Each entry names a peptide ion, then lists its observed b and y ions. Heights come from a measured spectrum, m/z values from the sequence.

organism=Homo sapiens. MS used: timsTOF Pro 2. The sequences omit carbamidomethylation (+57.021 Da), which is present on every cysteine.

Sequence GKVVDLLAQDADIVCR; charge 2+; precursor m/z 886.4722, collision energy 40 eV
285.192, 25 = b3 | 335.150, 23 = y2 |
384.261, 50 = b4 | 434.218, 89 = y3 |
499.287, 90 = b5 | 547.302, 26 = y4 |
612.372, 30 = b6 | 662.329, 83 = y5 |
725.456, 41 = b7 | 733.366, 24 = y6 |
796.493, 24 = b8 | 848.393, 13 = y7 |
976.452, 12 = y8 | 1039.578, 11 = b10 |
1047.489, 61 = y9 | 1110.615, 100 = b11 |
1160.573, 65 = y10 | 1273.657, 28 = y11 |
1338.726, 27 = b13 | 1388.684, 25 = y12 |
1487.752, 11 = y13 | 1586.821, 53 = y14

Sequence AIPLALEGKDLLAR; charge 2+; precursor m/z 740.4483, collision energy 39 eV
282.181, 91 = b3 | 395.265, 22 = b4 |
466.302, 28 = b5 | 472.324, 100 = y4 |
579.386, 37 = b6 | 587.351, 21 = y5 |
715.446, 23 = y6 | 765.451, 65 = b8 |
772.468, 76 = y7 | 901.510, 80 = y8 |
1014.594, 49 = y9 | 1085.631, 81 = y10 |
1121.656, 44 = b11 | 1198.715, 35 = y11 |
1295.768, 42 = y12

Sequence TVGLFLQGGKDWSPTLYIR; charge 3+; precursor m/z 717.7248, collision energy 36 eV
201.123, 95 = b2 | 258.145, 69 = b3 |
371.229, 46 = b4 | 381.729, 51 = y6(2+) |
451.266, 15 = y3 | 564.350, 71 = y4 |
639.846, 14 = y10(2+) | 665.398, 14 = y5 |
695.362, 65 = b13(2+) | 696.867, 14 = y12(2+) |
759.440, 29 = b7 | 760.896, 31 = y13(2+) |
762.451, 56 = y6 | 817.438, 54 = y14(2+) |
849.483, 63 = y7 | 890.973, 33 = y15(2+) |
976.025, 100 = y17(2+) | 1035.562, 62 = y8 |
1116.605, 27 = b11 | 1150.589, 31 = y9 |
1335.706, 44 = y11 | 1392.727, 36 = y12 |
1520.786, 14 = y13

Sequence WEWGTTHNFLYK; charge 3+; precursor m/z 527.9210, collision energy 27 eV
310.176, 38 = y2 | 316.129, 24 = b2 |
411.219, 15 = y6(2+) | 423.260, 56 = y3 |
512.267, 28 = y8(2+) | 540.777, 55 = y9(2+) |
570.329, 30 = y4 | 633.817, 44 = y10(2+) |
684.372, 100 = y5 | 821.430, 24 = y6 |
922.478, 26 = y7 | 1023.526, 95 = y8 |
1080.547, 40 = y9